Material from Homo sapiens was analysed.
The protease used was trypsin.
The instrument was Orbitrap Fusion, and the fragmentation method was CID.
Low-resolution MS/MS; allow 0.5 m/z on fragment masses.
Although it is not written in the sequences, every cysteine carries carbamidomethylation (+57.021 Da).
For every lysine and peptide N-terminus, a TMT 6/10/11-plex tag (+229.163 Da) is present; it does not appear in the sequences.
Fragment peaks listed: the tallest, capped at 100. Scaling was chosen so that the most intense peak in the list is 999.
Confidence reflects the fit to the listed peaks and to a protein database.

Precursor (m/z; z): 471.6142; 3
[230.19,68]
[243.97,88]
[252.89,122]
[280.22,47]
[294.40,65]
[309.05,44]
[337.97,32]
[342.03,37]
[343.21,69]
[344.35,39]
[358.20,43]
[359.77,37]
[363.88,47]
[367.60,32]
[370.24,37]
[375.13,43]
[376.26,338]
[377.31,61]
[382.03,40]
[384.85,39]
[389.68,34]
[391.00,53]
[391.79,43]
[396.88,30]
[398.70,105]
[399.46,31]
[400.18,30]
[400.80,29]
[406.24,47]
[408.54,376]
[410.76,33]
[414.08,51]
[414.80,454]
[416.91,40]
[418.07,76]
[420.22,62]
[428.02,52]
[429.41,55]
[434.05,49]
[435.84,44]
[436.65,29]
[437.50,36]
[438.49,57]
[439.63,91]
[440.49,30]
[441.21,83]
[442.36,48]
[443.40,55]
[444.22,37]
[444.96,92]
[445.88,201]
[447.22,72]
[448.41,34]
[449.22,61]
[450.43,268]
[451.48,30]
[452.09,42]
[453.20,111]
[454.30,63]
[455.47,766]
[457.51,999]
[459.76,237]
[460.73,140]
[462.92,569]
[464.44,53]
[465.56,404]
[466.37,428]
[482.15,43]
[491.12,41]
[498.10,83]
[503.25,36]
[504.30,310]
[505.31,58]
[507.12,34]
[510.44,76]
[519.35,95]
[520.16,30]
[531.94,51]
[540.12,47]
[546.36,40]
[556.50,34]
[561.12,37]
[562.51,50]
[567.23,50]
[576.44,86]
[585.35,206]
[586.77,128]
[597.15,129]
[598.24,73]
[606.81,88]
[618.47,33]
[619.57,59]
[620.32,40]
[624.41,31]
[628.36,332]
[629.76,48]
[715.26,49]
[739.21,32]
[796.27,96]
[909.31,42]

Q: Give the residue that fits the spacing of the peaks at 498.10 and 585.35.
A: The observed gap, 87.25, agrees with the residue mass of serine (S), 87.03.

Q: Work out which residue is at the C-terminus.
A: The residue is lysine (K).

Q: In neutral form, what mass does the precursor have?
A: Computed: 1411.821 Da. Method: (m/z − 1.00728) × 3.

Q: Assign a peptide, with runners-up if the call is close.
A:
* GPGGSPGGLQK - very strong, 98%

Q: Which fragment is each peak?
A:
455.47  b9^2+
414.80  y6^2+
465.56  p-H2O^3+
376.26  y1
504.30  y2
585.35  b5
252.89  y2^2+
398.70  b8^2+
796.27  b8
519.35  b10^2+
441.21  b3
498.10  b4
377.31  y1 M+1
505.31  y2 M+1

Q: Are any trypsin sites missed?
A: None.

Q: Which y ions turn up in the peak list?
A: y1, y2 and y6.

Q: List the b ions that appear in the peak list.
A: b3, b4, b5, b8, b9 and b10.

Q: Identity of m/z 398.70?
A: m/z 398.70 represents b8^2+, namely the first 8 residues (GPGGSPGG), charge 2+.